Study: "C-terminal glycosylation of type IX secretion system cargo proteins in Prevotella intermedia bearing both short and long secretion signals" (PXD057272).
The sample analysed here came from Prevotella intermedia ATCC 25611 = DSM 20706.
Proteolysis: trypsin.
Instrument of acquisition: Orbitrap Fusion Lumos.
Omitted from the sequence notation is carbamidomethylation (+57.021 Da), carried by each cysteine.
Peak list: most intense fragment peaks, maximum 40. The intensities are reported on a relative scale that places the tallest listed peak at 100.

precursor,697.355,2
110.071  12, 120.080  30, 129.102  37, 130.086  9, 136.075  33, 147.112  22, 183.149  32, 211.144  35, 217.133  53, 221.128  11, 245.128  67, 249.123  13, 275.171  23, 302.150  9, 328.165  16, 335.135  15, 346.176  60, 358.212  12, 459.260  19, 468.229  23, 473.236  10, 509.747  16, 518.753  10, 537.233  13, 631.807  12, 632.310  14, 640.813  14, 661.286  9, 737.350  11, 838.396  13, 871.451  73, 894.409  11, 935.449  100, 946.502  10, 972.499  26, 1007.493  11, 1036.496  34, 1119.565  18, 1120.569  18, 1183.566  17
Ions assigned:
  147.112 y1 +K
  275.171 y3 +GA
  537.233 y5 +M(ox)D
  737.350 y7 +SI
  838.396 y8 +T
  935.449 y9 +P
  468.229 y9²⁺
  1036.496 y10 +T
  518.753 y10²⁺
  1183.566 y11 +F
  640.813 y12²⁺ +P
  211.144 b2 +IP
  358.212 b3 +F
  459.260 b4 +T
  129.102 y1-H2O
  130.086 y1-NH3
  473.236 y5-CH4SO
  632.310 y6-H2O
  871.451 y9-CH4SO
  972.499 y10-CH4SO
  509.747 y10-H2O²⁺
  1119.565 y11-CH4SO
  631.807 y12-H2O²⁺
  183.149 a2
  217.133 int(PF-CO)
  221.128 int(FT-CO)
  245.128 int(PF)
  249.123 int(FT)
  328.165 int(PFT-H2O)
  346.176 int(PFT)
  661.286 int(PTSIM(ox)D)
  120.080 imm F
  1120.569 y11-CH4SO isotope
Likeliest peptide: IPFTPTSIM(ox)DGAK
Probability correct: 99%
Alternatives: -
Mods: oxidation on M9
Calculated mass: 1392.6959 Da
Share of listed intensity explained: 90%
Cleavages seen: 9 of 12
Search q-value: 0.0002
Termini: one end was not made by the enzyme